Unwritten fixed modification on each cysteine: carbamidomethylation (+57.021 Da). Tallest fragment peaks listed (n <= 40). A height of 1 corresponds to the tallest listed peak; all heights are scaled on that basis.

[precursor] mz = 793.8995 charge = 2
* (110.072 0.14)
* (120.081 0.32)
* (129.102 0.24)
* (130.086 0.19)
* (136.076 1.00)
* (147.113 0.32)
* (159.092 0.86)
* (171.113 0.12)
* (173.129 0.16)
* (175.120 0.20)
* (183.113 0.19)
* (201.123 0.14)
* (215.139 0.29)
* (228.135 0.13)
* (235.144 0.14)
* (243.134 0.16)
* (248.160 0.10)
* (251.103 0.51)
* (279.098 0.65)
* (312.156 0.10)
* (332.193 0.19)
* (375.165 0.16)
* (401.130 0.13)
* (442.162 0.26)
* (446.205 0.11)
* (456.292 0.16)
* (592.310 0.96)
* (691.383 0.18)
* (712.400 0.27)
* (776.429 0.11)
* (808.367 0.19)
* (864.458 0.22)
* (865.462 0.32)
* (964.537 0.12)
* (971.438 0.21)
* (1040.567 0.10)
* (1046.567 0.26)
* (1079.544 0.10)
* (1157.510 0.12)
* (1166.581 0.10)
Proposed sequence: DYYVGGLQVPYNAK
Assignment confidence: 0.99
Modifications: none
Calculated monoisotopic mass: 1585.7777 Da
Error: +4.3 ppm
Backbone bonds with an ion: 7 of 13
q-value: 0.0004
Order taken from the database: D1-Y2, G5-Q8, P10-Y11, N12-A13
Assignments: {"136.076": "immonium Y", "592.310": "y5", "279.098": "b2", "251.103": "a2", "147.113": "y1", "1046.567": "y10", "442.162": "b3", "129.102": "y1-H2O", "130.086": "y1-NH3", "332.193": "y3", "691.383": "y6", "375.165": "int PYN", "201.123": "y2-NH3", "228.135": "int QV", "171.113": "int GL", "446.205": "int PYNA"}

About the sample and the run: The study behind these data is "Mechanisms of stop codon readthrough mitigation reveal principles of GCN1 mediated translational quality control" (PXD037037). The study covers Caenorhabditis elegans and Homo sapiens. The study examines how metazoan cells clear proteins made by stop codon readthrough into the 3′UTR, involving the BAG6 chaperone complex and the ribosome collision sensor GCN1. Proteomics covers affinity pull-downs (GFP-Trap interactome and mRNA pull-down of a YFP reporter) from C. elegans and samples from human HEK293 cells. Proteins were proteolysed with trypsin. Instrument: Q Exactive HF (fragmentation by HCD).